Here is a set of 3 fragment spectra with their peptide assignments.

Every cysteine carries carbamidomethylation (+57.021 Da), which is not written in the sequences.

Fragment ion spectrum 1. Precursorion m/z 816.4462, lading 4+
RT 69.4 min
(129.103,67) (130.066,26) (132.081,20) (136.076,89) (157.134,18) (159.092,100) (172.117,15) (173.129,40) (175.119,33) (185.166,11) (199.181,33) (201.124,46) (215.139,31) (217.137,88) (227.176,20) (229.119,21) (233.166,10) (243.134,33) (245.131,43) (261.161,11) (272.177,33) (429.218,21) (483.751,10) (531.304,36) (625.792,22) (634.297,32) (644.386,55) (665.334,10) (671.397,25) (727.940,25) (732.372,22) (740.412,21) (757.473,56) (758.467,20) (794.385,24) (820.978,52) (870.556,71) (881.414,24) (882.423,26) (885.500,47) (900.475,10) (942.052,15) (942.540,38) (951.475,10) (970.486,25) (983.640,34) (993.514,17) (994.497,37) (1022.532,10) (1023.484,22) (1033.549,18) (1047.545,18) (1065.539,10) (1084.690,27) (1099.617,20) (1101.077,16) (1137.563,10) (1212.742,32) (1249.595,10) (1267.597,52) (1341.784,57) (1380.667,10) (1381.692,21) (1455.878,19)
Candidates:
- MIEKYESLASDLLEWIEQTIIILNNRK, 0.90
Backbone bonds with an ion: 19 of 26
Annotation:
* 129.10 = y1-H2O
* 136.08 = immonium Y
* 159.09 = immonium W
* 173.13 = internal-SL-CO
* 199.18 = internal-LL-CO
* 201.12 = internal-SL
* 215.14 = internal-TI
* 217.14 = a2
* 227.18 = internal-LL
* 229.12 = internal-DL
* 243.13 = internal-IE
* 245.13 = b2
* 429.22 = internal-LEW
* 531.30 = y4
* 625.79 = b11-NH3++
* 634.30 = b11++
* 644.39 = y5
* 665.33 = b5
* 671.40 = y11++
* 727.94 = y12++
* 757.47 = y6
* 794.39 = b6
* 820.98 = y13++
* 870.56 = y7
* 881.41 = b7
* 882.42 = b7 13C
* 885.50 = y14++
* 942.05 = y15++
* 983.64 = y8
* 994.50 = b8
* 1065.54 = b9
* 1084.69 = y9
* 1099.62 = y18++
* 1212.74 = y10
* 1249.60 = b11-H2O
* 1267.60 = b11
* 1341.78 = y11
* 1380.67 = b12

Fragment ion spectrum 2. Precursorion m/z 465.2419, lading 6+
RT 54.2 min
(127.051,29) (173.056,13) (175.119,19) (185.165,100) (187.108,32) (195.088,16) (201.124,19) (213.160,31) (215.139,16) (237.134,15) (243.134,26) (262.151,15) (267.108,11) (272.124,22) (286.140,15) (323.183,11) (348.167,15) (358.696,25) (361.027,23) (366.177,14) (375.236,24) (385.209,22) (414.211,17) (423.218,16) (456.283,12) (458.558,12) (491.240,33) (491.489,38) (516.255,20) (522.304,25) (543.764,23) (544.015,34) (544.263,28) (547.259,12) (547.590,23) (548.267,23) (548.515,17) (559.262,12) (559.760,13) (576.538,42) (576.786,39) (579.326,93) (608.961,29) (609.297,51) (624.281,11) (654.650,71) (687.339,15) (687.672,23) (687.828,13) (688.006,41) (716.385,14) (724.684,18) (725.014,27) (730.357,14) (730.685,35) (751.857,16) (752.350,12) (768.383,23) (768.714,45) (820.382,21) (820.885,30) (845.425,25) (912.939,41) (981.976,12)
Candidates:
- VLGDVIEVHGKHEERQDEHGFISR, 0.90
Backbone bonds with an ion: 17 of 23
Annotation:
* 173.06 = internal-GD
* 175.12 = y1
* 185.17 = a2
* 195.09 = internal-HG
* 201.12 = internal-IS
* 213.16 = b2
* 215.14 = internal-IE-CO
* 237.13 = internal-VH
* 243.13 = internal-IE
* 262.15 = y2
* 267.11 = internal-HE
* 272.12 = internal-GDV
* 286.14 = internal-LGD
* 323.18 = internal-HGK
* 348.17 = internal-EVH-H2O
* 358.70 = y6++
* 366.18 = internal-EVH
* 375.24 = y3
* 385.21 = b4
* 414.21 = y7-H2O++
* 423.22 = y7++
* 458.56 = y11+++
* 522.30 = y4
* 547.26 = y13+++
* 547.59 = y13+++ 13C
* 579.33 = y5
* 608.96 = y15+++
* 609.30 = y15+++ 13C
* 654.65 = y16+++
* 687.34 = y11++
* 687.67 = y17+++
* 688.01 = y17+++ 13C
* 716.39 = y6
* 730.69 = y18+++
* 751.86 = y12++
* 768.38 = y19+++
* 768.71 = y19+++ 13C
* 820.38 = y13++
* 820.89 = y13++ 13C
* 845.43 = y7
* 912.94 = y15++

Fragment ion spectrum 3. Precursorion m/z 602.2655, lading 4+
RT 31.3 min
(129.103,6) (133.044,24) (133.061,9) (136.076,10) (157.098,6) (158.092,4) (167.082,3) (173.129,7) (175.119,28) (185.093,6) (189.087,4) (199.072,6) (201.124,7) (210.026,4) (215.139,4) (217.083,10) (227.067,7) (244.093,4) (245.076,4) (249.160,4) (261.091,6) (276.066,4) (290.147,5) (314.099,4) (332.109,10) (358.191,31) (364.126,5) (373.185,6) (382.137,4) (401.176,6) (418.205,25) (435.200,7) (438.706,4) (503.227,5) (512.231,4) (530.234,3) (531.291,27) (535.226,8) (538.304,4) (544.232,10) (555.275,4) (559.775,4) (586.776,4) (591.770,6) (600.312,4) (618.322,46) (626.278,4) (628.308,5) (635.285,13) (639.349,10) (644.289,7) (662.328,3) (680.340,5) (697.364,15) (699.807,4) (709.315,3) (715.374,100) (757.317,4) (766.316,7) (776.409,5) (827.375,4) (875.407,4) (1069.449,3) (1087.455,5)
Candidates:
- EDHKGLM(ox)MELSEDCPSIQDR, 0.95
- EDHKGLMM(ox)ELSEDCPSIQDR, 0.05
Backbone bonds with an ion: 13 of 19
Annotation for the first candidate:
* 133.04 = immonium C(cam)
* 157.10 = internal-PS-CO
* 158.09 = y1-NH3
* 167.08 = internal-PS-H2O
* 173.13 = internal-LS-CO
* 175.12 = y1
* 185.09 = internal-PS
* 201.12 = internal-LS
* 217.08 = a2
* 227.07 = b2-H2O
* 244.09 = internal-QD
* 245.08 = b2
* 261.09 = internal-ME
* 276.07 = internal-DC
* 290.15 = y2
* 314.10 = internal-SED-H2O
* 332.11 = internal-SED
* 358.19 = y6++
* 364.13 = b3-H2O
* 382.14 = b3
* 401.18 = y3-NH3
* 418.21 = y3
* 531.29 = y4
* 535.23 = b9-H2O++
* 544.23 = b9++
* 591.77 = b10-H2O++
* 600.31 = y5-H2O
* 618.32 = y5
* 635.29 = b11-H2O++
* 644.29 = b11++
* 662.33 = b6-H2O
* 680.34 = b6
* 697.36 = y6-H2O
* 699.81 = b12-H2O++
* 715.37 = y6
* 757.32 = b13-H2O++
* 827.38 = b7
* 875.41 = y7
* 1069.45 = b9-H2O
* 1087.46 = b9

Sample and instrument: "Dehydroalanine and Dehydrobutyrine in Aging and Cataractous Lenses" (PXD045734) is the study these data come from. Taxon: Homo sapiens. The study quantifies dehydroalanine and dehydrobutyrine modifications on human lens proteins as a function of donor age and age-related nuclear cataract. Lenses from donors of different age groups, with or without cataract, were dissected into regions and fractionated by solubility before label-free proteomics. Sample details: material: lens fiber cells; extract: urea-soluble fraction. Protease: trypsin. Precursors were fragmented using HCD; instrument: Q Exactive.